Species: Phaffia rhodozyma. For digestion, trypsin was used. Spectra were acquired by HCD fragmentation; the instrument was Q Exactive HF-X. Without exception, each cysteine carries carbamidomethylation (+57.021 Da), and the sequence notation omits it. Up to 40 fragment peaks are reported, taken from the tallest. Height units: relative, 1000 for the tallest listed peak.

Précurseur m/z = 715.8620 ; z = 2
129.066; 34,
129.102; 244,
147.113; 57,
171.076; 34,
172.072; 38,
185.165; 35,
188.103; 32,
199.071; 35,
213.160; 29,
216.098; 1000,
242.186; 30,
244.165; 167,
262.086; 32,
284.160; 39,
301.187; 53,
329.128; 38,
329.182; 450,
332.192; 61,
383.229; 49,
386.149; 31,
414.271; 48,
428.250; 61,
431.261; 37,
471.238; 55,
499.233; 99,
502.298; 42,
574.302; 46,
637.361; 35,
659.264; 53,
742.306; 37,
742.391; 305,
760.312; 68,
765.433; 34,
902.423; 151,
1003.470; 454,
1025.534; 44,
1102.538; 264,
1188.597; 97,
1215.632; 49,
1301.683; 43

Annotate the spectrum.
147.113 y1, 244.165 y2, 414.271 y4, 574.302 y5, 742.391 y7, 902.423 y8, 1003.470 y9, 1102.538 y10, 1215.632 y11, 216.098 b2, 329.182 b3, 428.250 b4, 129.102 y1-H2O, 199.071 b2-NH3, 188.103 a2, 301.187 a3, 185.165 internal-IV-CO, 213.160 internal-IV, 262.086 internal-TC, 329.128 internal-CPA, 386.149 internal-PACG, 499.233 internal-PACGL

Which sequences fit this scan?
TNIVTCPACGLPK (fairly high)

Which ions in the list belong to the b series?
b2, b3 and b4.